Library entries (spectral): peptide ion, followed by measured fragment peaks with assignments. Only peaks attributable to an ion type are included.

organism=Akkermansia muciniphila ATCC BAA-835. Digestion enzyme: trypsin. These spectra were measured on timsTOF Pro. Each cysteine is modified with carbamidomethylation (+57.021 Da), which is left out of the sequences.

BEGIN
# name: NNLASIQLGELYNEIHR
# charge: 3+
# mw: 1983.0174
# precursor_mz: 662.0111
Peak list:
229.093 (int. 22) (b2)
300.153 (int. 3) (LGE internal)
312.175 (int. 4) (y2)
325.148 (int. 13) (b3-NH3)
329.181 (int. 6) (SIQ internal)
342.178 (int. 24) (b3)
385.244 (int. 4) (LASI internal)
396.189 (int. 6) (b4-NH3)
413.209 (int. 5) (b4)
425.257 (int. 12) (y3)
428.216 (int. 8) (QLGE internal)
442.266 (int. 4) (SIQL internal)
554.304 (int. 9) (y4)
656.335 (int. 9) (precursor-NH3+++)
668.348 (int. 24) (y5)
677.344 (int. 11) (y11-H2O++)
724.364 (int. 3) (b7-NH3)
741.396 (int. 6) (b7)
812.921 (int. 7) (y14-H2O++)
831.408 (int. 25) (y6)
944.491 (int. 21) (y7)
1130.554 (int. 11) (y9)
1243.641 (int. 16) (y10)
1353.679 (int. 25) (y11-H2O)
1371.696 (int. 35) (y11)
1484.782 (int. 28) (y12)
1571.813 (int. 55) (y13)
1624.835 (int. 10) (y14-H2O)
1642.852 (int. 100) (y14)
1737.922 (int. 5) (y15-H2O)
1755.935 (int. 40) (y15)
END
ID confidence: confident

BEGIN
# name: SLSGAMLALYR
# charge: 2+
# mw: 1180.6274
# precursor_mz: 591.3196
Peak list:
270.148 (int. 5) (b3-H2O)
288.154 (int. 6) (b3)
327.161 (int. 3) (b4-H2O)
338.178 (int. 3) (y2)
345.182 (int. 7) (b4)
398.203 (int. 15) (b5-H2O)
419.239 (int. 22) (y7++)
451.269 (int. 8) (y3)
522.300 (int. 51) (y4)
529.243 (int. 6) (b6-H2O)
547.804 (int. 4) (y10++)
635.384 (int. 54) (y5)
642.323 (int. 4) (b7-H2O)
660.338 (int. 4) (b7)
713.355 (int. 4) (b8-H2O)
766.423 (int. 54) (y6)
837.459 (int. 17) (y7)
894.483 (int. 42) (y8)
963.500 (int. 4) (y9-H2O)
981.512 (int. 100) (y9)
END
ID confidence: confident